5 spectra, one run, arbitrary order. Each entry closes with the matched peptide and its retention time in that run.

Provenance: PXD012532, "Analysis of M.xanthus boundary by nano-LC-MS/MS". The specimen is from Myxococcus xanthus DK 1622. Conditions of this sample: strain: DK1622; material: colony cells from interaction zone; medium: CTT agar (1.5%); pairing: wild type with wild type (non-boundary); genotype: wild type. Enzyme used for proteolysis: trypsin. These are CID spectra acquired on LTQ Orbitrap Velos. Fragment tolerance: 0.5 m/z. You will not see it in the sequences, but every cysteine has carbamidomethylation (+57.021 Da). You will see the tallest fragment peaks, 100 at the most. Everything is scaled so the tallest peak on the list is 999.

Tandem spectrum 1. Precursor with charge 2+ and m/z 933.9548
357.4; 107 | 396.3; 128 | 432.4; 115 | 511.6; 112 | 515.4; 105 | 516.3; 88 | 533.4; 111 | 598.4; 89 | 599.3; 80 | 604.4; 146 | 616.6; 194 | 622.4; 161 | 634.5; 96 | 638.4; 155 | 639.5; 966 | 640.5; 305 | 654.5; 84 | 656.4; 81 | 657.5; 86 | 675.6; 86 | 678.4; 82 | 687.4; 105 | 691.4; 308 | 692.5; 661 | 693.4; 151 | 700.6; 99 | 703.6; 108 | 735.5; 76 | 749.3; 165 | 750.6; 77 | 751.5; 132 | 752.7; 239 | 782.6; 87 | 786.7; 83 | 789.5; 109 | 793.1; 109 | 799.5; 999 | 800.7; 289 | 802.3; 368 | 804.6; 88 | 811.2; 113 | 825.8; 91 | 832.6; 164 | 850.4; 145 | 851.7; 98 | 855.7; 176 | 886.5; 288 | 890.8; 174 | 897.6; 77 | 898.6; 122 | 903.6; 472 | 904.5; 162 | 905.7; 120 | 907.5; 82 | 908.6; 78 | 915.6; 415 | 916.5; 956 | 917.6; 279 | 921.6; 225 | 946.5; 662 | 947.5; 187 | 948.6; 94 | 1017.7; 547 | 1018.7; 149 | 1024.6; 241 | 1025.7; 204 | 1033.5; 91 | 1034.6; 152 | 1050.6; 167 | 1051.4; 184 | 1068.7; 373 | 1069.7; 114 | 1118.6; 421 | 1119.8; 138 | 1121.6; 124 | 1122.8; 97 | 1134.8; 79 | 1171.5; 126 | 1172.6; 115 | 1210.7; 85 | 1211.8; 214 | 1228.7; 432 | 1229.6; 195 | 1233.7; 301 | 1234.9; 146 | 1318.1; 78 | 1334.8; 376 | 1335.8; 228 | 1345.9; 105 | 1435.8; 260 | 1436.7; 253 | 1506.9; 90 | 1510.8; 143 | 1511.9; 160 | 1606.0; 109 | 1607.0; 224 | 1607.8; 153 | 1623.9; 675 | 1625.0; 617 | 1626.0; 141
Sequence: FVNATTDTAFCPANLPK, secure, 99%
Assignments:
mz,ion
357.4,y3
639.5,y6
799.5,y7
946.5,y8
1017.7,y9
1118.6,y10
1233.7,y11
1334.8,y12
1435.8,y13
1506.9,y14
811.2,y15++
432.4,b4
533.4,b5
634.5,b6
749.3,b7
850.4,b8
921.6,b9
1068.7,b10
1228.7,b11
1510.8,b14
1623.9,b15
515.4,b5-H2O
832.6,b8-H2O
903.6,b9-H2O
1050.6,b10-H2O
1210.7,b11-H2O
640.5,y6 13C
800.7,y7 13C
947.5,y8 13C
1018.7,y9 13C
1069.7,b10 13C
1119.8,y10 13C
1229.6,b11 13C
1234.9,y11 13C
1335.8,y12 13C
1436.7,y13 13C
1511.9,b14 13C
1625.0,b15 13C
Eluted at 71.9 min

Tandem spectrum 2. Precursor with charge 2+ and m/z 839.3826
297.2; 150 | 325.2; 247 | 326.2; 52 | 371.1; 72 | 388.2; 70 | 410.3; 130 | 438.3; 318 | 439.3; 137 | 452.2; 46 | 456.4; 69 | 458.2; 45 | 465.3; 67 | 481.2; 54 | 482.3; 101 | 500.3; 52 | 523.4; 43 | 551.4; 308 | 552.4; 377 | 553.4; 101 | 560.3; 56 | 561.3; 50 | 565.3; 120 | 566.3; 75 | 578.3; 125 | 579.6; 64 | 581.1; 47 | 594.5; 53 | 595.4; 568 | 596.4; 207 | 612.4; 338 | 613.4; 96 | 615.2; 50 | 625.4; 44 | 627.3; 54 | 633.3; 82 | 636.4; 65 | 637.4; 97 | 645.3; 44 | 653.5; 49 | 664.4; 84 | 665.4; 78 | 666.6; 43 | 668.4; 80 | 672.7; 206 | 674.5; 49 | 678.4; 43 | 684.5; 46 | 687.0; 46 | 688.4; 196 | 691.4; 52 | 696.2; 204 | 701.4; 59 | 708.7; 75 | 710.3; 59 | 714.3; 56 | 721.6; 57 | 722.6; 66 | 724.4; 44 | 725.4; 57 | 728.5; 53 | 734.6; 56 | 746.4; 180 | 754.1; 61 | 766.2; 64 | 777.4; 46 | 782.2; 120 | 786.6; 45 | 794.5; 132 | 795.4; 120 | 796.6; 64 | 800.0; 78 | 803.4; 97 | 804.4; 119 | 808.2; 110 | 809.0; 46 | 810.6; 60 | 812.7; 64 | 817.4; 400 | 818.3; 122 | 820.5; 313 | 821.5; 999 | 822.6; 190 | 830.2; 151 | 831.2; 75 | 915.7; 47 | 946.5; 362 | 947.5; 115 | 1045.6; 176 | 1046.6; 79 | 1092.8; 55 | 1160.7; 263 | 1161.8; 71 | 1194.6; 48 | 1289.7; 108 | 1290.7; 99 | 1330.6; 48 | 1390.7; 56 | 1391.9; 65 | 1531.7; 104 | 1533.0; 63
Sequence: DATTEDVEEHYGALK, secure, 99%
Assignments:
mz,ion
388.2,y4
551.4,y5
688.4,y6
817.4,y7
946.5,y8
1045.6,y9
523.4,y9++
1160.7,y10
1289.7,y11
1390.7,y12
696.2,y12++
746.4,y13++
782.2,y14++
633.3,b6
1531.7,b14
500.3,b5-H2O
714.3,b7-H2O
830.2,precursor-H2O++
818.3,y7 13C
947.5,y8 13C
1046.6,y9 13C
1161.8,y10 13C
1290.7,y11 13C
Eluted at 58.5 min

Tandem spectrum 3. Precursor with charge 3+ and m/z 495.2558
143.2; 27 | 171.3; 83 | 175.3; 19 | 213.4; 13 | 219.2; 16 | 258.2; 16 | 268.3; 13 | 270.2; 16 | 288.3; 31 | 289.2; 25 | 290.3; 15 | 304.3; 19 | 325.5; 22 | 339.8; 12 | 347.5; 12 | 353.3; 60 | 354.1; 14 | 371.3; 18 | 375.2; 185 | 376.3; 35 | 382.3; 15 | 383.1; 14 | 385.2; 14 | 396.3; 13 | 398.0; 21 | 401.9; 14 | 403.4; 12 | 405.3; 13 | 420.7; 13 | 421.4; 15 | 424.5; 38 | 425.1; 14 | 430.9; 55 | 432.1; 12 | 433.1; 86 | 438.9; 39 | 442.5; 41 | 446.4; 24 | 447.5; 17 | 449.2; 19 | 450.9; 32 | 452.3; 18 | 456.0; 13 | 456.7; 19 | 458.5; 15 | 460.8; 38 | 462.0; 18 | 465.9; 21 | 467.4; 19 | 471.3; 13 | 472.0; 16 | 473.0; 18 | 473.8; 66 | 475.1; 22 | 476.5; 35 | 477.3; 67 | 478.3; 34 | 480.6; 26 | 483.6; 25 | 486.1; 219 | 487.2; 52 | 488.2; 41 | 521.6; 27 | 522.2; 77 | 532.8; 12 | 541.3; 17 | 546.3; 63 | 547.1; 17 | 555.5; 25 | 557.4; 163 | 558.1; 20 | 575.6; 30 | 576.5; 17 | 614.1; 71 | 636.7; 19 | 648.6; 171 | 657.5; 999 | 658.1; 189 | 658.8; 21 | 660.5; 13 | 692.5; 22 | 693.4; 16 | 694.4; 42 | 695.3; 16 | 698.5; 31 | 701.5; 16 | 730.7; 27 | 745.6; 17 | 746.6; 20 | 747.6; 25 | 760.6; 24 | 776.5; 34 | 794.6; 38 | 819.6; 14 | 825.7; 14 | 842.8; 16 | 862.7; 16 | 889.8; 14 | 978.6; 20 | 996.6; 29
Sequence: AVSLATHNDSIAER, secure, 99%
Assignments:
mz,ion
375.2,y3
575.6,y5
614.1,y11++
657.5,y12++
171.3,b2
442.5,b5
794.6,b8
398.0,b8++
996.6,b10
555.5,b11++
648.6,y12-H2O++
424.5,b5-H2O
776.5,b8-H2O
143.2,a2
557.4,y10++ or y5-H2O
376.3,y3 13C
Eluted at 44.8 min

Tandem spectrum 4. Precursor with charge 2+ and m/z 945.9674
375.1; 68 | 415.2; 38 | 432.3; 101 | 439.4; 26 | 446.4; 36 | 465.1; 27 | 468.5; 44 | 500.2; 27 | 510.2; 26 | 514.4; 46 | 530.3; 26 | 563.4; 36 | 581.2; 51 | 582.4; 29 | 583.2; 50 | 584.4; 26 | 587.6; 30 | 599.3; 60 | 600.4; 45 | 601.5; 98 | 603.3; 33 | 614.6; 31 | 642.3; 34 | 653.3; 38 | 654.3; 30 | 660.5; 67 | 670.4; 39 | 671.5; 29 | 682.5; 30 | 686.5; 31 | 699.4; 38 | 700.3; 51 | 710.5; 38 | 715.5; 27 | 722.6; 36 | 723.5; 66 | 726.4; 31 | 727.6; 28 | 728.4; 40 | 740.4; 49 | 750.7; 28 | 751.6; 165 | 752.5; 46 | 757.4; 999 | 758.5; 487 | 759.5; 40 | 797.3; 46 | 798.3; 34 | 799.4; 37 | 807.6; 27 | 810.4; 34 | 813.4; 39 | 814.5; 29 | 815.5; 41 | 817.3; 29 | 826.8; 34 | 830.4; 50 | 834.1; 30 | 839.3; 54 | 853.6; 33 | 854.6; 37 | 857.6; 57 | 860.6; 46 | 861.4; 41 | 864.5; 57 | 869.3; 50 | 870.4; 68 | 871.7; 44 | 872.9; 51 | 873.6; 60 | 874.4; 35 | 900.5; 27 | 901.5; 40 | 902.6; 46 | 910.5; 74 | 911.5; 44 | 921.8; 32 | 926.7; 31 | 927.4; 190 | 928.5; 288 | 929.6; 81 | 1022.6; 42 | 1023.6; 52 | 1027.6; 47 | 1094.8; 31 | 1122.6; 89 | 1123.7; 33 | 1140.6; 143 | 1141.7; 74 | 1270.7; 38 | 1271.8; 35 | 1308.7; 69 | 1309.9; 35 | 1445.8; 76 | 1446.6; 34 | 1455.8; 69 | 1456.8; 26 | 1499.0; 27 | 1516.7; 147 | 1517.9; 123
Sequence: LGGAHGQTFGTLPAHAPMQ, secure, 99%
Assignments:
mz,ion
375.1,y3
446.4,y4
583.2,y5
751.6,y7
864.5,y8
1022.6,y10
1270.7,y12
1455.8,y14
1027.6,b11
1140.6,b12
1308.7,b14
1445.8,b15
1516.7,b16
603.3,b7-H2O
1122.6,b12-H2O
752.5,y7 13C
1123.7,b12-H2O 13C
1141.7,b12 13C
1271.8,y12 13C
1309.9,b14 13C
1456.8,y14 13C
1517.9,b16 13C
Eluted at 60.4 min

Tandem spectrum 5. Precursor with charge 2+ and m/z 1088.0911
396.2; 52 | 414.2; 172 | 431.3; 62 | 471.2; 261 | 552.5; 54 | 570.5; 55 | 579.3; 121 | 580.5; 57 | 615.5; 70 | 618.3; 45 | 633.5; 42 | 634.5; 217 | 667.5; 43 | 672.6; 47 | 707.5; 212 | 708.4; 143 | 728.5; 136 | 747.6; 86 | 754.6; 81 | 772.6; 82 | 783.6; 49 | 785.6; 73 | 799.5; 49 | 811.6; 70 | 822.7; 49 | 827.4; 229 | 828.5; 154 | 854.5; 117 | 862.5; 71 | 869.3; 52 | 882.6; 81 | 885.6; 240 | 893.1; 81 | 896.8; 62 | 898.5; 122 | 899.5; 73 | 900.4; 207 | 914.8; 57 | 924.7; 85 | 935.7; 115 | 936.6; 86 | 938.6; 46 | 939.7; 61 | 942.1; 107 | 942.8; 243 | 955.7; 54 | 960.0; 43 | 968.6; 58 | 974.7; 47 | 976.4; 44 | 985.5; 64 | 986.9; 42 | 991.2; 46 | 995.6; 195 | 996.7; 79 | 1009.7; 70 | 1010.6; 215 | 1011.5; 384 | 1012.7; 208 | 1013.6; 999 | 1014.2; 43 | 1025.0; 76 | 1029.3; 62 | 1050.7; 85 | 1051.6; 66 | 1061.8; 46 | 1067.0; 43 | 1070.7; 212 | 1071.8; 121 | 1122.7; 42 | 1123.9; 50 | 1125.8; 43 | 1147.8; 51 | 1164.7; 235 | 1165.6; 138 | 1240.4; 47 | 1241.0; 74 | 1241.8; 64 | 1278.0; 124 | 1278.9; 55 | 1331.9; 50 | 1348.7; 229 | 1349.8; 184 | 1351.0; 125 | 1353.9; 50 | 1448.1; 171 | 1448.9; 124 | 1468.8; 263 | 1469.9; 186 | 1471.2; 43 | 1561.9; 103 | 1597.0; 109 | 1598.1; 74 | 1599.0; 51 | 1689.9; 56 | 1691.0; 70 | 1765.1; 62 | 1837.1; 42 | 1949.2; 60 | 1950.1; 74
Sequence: KEDLEIVAINDLDKPAALAH, secure, 99%
Assignments:
mz,ion
579.3,y6
707.5,y7
935.7,y9
1050.7,y10
1164.7,y11
1348.7,y13
1689.9,y16
615.5,b5
728.5,b6
827.4,b7
898.5,b8
1011.5,b9
1125.8,b10
1353.9,b12
1468.8,b13
1949.2,b18
1010.6,b19++
893.1,y17-H2O++
799.5,a7
580.5,y6 13C
828.5,b7 13C
899.5,b8 13C
936.6,y9 13C
1012.7,b9 13C
1051.6,y10 13C
1165.6,y11 13C
1349.8,y13 13C
1469.9,b13 13C
1691.0,y16 13C
1950.1,b18 13C
Eluted at 90.5 min